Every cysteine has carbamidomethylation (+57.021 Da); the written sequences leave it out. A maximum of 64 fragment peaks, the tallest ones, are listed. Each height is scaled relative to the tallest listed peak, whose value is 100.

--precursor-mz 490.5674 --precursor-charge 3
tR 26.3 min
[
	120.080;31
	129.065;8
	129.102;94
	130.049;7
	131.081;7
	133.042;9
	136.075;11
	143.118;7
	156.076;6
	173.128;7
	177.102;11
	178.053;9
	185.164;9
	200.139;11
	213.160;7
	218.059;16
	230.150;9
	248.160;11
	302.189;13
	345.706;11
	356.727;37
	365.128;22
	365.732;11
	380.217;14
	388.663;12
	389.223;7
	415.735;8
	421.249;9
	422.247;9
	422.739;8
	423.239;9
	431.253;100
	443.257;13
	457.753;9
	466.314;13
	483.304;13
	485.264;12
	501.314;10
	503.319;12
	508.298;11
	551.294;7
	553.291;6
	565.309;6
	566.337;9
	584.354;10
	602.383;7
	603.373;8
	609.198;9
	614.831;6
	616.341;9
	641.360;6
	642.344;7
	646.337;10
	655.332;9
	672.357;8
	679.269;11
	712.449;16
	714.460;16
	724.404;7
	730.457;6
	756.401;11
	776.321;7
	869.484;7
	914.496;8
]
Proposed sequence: CGFEDPRTKTKM
ID confidence: medium, 80%
Alternatives: something unlisted - very low, 20%
Measured neutral mass: 1468.680 Da
Labelled peaks: 120.080 F immonium; 133.042 a1; 218.059 b2; 365.128 b3; 422.247 y7-H2O++; 422.739 y7-NH3++; 423.239 y7-NH3++ isotope; 431.253 y7++; 483.304 PRTK internal; 553.291 y9++; 584.354 PRTKT internal; 609.198 b5; 655.332 y11++; 712.449 PRTKTK internal

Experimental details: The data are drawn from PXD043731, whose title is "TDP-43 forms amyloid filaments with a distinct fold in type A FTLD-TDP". Sampled organism(s): Homo sapiens. Digestion protease: chymotrypsin. Note that the data were acquired on Orbitrap Eclipse with HCD fragmentation.